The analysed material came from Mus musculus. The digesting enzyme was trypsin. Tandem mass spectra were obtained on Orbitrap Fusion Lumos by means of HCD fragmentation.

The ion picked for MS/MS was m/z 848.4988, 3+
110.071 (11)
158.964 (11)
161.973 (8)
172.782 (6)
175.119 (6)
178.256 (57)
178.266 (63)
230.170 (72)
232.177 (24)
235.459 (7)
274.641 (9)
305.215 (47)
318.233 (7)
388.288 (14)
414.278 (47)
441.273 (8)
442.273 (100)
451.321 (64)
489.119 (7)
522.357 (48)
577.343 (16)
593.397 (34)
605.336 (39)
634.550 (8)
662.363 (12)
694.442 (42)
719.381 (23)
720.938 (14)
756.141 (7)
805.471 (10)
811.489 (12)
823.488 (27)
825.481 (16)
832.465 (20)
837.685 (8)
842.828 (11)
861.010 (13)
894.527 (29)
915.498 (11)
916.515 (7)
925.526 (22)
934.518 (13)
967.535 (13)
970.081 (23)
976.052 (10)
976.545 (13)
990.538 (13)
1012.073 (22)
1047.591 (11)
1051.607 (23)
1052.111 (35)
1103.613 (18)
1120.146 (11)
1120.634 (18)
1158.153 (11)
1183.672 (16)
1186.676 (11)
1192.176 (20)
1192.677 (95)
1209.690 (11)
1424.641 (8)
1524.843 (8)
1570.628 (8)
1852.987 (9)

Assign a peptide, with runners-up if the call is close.
[TMTpro]-HYGGLTGLNK[TMTpro]AETAAK[TMTpro] - high

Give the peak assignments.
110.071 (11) immonium H
158.964 (11) ?
161.973 (8) ?
172.782 (6) ?
175.119 (6) ?
178.256 (57) ?
178.266 (63) ?
230.170 (72) ?
232.177 (24) ?
235.459 (7) ?
274.641 (9) ?
305.215 (47) intact tag
318.233 (7) ?
388.288 (14) ?
414.278 (47) a1
441.273 (8) ?
442.273 (100) b1
451.321 (64) y1
489.119 (7) ?
522.357 (48) y2
577.343 (16) a2
593.397 (34) y3
605.336 (39) b2
634.550 (8) ?
662.363 (12) b3
694.442 (42) y4
719.381 (23) b4
720.938 (14) y8++
756.141 (7) ?
805.471 (10) y5-H2O
811.489 (12) ?
823.488 (27) y5
825.481 (16) b10++
832.465 (20) b5
837.685 (8) ?
842.828 (11) precursor-NH3+++
861.010 (13) b11++
894.527 (29) y6
915.498 (11) b6-H2O
916.515 (7) b12-H2O++
925.526 (22) b12++
934.518 (13) ?
967.535 (13) b13-NH3++
970.081 (23) y14++
976.052 (10) b13++
976.545 (13) b13++ isotope
990.538 (13) b7
1012.073 (22) ?
1047.591 (11) ?
1051.607 (23) y15++
1052.111 (35) y15++ isotope
1103.613 (18) b8
1120.146 (11) ?
1120.634 (18) ?
1158.153 (11) ?
1183.672 (16) ?
1186.676 (11) ?
1192.176 (20) ?
1192.677 (95) ?
1209.690 (11) ?
1424.641 (8) ?
1524.843 (8) ?
1570.628 (8) ?
1852.987 (9) ?

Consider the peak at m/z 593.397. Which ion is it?
The ion observed at m/z 593.397 is y3. It represents the last 3 residues (AAK), charge 1+.

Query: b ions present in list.
b1, b2, b3, b4, b5, b7, b8, b10, b11, b12 and b13.

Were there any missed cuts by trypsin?
1, on the C-terminal side of K10.